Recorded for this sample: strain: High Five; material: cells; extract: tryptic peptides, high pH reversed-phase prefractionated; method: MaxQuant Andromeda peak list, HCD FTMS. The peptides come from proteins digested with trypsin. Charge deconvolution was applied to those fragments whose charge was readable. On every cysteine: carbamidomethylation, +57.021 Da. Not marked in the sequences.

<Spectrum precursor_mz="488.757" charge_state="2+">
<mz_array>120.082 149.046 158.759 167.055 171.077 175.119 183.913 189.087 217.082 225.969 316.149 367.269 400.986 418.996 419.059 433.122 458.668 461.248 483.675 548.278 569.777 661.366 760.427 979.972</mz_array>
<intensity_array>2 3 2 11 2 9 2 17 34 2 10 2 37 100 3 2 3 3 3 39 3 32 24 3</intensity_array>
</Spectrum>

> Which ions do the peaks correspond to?
m/z 175.119: y1+
m/z 461.248: y4+
m/z 548.278: y5+
m/z 661.366: y6+
m/z 760.427: y7+
m/z 217.082: b2+
m/z 316.149: b3+
m/z 189.087: a2+

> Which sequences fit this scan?
1. SEVLSSAQR (99%)